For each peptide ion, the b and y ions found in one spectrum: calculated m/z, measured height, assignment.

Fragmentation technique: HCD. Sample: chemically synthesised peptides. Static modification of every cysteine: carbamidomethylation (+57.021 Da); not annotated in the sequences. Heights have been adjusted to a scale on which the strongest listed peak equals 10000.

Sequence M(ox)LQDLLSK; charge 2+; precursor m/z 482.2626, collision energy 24
#1 MZ:147.113 | relInt:2206 | ann:y1
#2 MZ:234.145 | relInt:5439 | ann:y2
#3 MZ:261.127 | relInt:3823 | ann:b2
#4 MZ:347.229 | relInt:1912 | ann:y3
#5 MZ:389.185 | relInt:1177 | ann:b3
#6 MZ:460.313 | relInt:1471 | ann:y4
#7 MZ:504.212 | relInt:735 | ann:b4
#8 MZ:575.340 | relInt:3677 | ann:y5
#9 MZ:617.296 | relInt:735 | ann:b5
#10 MZ:703.398 | relInt:10000 | ann:y6
#11 MZ:730.380 | relInt:441 | ann:b6
#12 MZ:816.483 | relInt:1765 | ann:y7

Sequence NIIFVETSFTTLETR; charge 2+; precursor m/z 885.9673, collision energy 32
#1 MZ:175.119 | relInt:1400 | ann:y1
#2 MZ:228.134 | relInt:10000 | ann:b2
#3 MZ:276.167 | relInt:2100 | ann:y2
#4 MZ:341.218 | relInt:6899 | ann:b3
#5 MZ:405.209 | relInt:900 | ann:y3
#6 MZ:488.287 | relInt:1600 | ann:b4
#7 MZ:518.293 | relInt:500 | ann:y4
#8 MZ:619.341 | relInt:1100 | ann:y5
#9 MZ:716.398 | relInt:200 | ann:b6
#10 MZ:720.389 | relInt:1500 | ann:y6
#11 MZ:817.445 | relInt:200 | ann:b7
#12 MZ:867.457 | relInt:2600 | ann:y7
#13 MZ:954.489 | relInt:3701 | ann:y8
#14 MZ:1055.537 | relInt:5400 | ann:y9
#15 MZ:1184.579 | relInt:7900 | ann:y10
#16 MZ:1283.648 | relInt:6201 | ann:y11
#17 MZ:1430.716 | relInt:8398 | ann:y12
#18 MZ:1543.800 | relInt:2800 | ann:y13

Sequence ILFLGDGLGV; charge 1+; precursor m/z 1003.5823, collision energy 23
#1 MZ:227.175 | relInt:300 | ann:b2
#2 MZ:374.244 | relInt:1700 | ann:b3
#3 MZ:460.240 | relInt:300 | ann:y5
#4 MZ:487.328 | relInt:900 | ann:b4
#5 MZ:517.262 | relInt:3000 | ann:y6
#6 MZ:544.349 | relInt:1200 | ann:b5
#7 MZ:630.346 | relInt:3000 | ann:y7
#8 MZ:659.376 | relInt:2700 | ann:b6
#9 MZ:716.398 | relInt:5498 | ann:b7
#10 MZ:777.414 | relInt:3701 | ann:y8
#11 MZ:829.482 | relInt:10000 | ann:b8
#12 MZ:886.503 | relInt:3000 | ann:b9
#13 MZ:890.498 | relInt:200 | ann:y9

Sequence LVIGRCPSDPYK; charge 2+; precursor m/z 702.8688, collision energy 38
#1 MZ:147.113 | relInt:3799 | ann:y1
#2 MZ:213.160 | relInt:1801 | ann:b2
#3 MZ:310.176 | relInt:3000 | ann:y2
#4 MZ:407.229 | relInt:4399 | ann:y3
#5 MZ:539.366 | relInt:1000 | ann:b5
#6 MZ:596.793 | relInt:300 | ann:y10++
#7 MZ:646.327 | relInt:200 | ann:y11++
#8 MZ:699.397 | relInt:600 | ann:b6
#9 MZ:706.341 | relInt:200 | ann:y6
#10 MZ:998.509 | relInt:10000 | ann:b9
#11 MZ:1079.494 | relInt:600 | ann:y9
#12 MZ:1192.578 | relInt:600 | ann:y10

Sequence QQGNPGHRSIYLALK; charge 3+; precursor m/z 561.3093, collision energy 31
#1 MZ:147.113 | relInt:5000 | ann:y1
#2 MZ:257.124 | relInt:800 | ann:b2
#3 MZ:260.197 | relInt:2100 | ann:y2
#4 MZ:331.234 | relInt:1100 | ann:y3
#5 MZ:444.318 | relInt:200 | ann:y4
#6 MZ:482.303 | relInt:200 | ann:y8++
#7 MZ:538.273 | relInt:200 | ann:b10++
#8 MZ:550.832 | relInt:1200 | ann:y9++
#9 MZ:579.343 | relInt:1100 | ann:y10++
#10 MZ:607.381 | relInt:600 | ann:y5
#11 MZ:627.870 | relInt:10000 | ann:y11++
#12 MZ:676.347 | relInt:500 | ann:b12++
#13 MZ:684.891 | relInt:900 | ann:y12++
#14 MZ:711.865 | relInt:200 | ann:b13++
#15 MZ:713.402 | relInt:6099 | ann:y13++
#16 MZ:768.408 | relInt:500 | ann:b14++
#17 MZ:777.431 | relInt:800 | ann:y14++
#18 MZ:807.497 | relInt:200 | ann:y7